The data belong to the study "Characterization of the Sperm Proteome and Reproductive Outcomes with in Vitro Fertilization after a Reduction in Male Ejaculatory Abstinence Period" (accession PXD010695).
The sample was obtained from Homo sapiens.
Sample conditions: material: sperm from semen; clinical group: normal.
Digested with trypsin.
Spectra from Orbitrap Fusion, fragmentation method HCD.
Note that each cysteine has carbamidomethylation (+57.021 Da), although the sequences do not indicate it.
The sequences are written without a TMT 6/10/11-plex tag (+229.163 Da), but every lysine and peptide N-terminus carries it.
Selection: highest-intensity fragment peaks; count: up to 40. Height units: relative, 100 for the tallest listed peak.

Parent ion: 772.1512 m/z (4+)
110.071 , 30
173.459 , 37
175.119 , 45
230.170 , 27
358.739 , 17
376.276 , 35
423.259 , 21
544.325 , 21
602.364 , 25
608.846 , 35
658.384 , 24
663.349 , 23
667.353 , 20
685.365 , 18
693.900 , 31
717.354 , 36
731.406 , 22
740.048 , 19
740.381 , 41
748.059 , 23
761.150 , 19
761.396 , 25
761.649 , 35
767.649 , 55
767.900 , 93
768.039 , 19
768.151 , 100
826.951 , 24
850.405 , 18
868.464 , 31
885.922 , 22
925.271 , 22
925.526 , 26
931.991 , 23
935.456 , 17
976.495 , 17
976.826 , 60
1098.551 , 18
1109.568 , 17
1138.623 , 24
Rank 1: KEELEEVAHELAETEHENTVLR and a sodium ion in place of a proton (+21.982 Da), position not fixed by the fragments
Confidence: probable, 90%
Close rivals: none
Protein: Outer dense fiber protein 2 (ODF2, Q5BJF6); Position in protein: 159-180
Interpreted peaks: 110.071 [immonium H]; 175.119 [y1]; 230.170 [tag ion]; 358.739 [b2 2+]; 423.259 [b3 2+]; 544.325 [b5 2+]; 602.364 [y5]; 608.846 [b6 2+]; 658.384 [b7 2+]; 663.349 [b13 3+]; 693.900 [b8 2+]; 717.354 [y12 2+]; 731.406 [y6]; 740.048 [b15 3+]; 740.381 [b15 3+ iso1]; 767.649 [p-H2O 4+]; 767.900 [p-NH3 4+]; 768.151 [p-NH3 4+ iso1]; 826.951 [b10 2+]; 850.405 [y14 2+]; 868.464 [y7]; 885.922 [y15 2+]; 935.456 [y16 2+]; 1098.551 [y9]; 1109.568 [b15 2+]